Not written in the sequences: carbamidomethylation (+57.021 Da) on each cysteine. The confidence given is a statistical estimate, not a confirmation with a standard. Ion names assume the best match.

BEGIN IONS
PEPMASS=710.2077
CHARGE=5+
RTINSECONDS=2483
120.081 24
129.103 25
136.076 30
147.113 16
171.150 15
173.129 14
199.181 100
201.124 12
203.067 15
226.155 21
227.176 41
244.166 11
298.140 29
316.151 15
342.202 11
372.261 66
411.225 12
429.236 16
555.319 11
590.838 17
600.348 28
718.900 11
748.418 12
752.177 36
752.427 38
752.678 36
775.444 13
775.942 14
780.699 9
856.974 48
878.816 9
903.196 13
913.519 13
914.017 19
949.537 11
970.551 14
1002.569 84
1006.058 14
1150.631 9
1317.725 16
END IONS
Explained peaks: Imm-F (120.081), y1-H2O (129.103), Imm-Y (136.076), y1 (147.113), internal SL-CO (173.129), a2 (199.181), internal SL (201.124), internal DS (203.067), internal PK (226.155), b2 (227.176), internal LDS-H2O (298.140), internal LDS (316.151), b3 (342.202), y3 (372.261), b4-H2O (411.225), b4 (429.236), y12^2 (718.900), y13^2 (775.444), y13^2 iso1 (775.942), y14^2 (856.974), y15^2 (913.519), y15^2 iso1 (914.017), y26^3 (1002.569), y17^2 (1006.058), y9 (1150.631)
Best match: LLDSLPSDTRLVLLNAIYLSAKWKTTFDPKK, probable
PTMs: none
Chemical formula: C165H268N40O46
Precursor error: +4.5 ppm
Matched intensity: 71%
Bond coverage: 12 of 30
From protein: Plasma protease C1 inhibitor (SERPING1, P05155)
Position in protein: 277-307
Residues the ladder does not order: P6-L14, N15-A16, S20-K22, W23-D28, P29-K30

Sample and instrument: The sample was sourced from Homo sapiens. The sample: material: blood plasma; clinical group: obesity; extract: undepleted plasma digest. Digestion of the proteins employed trypsin. MS/MS fragmentation: HCD.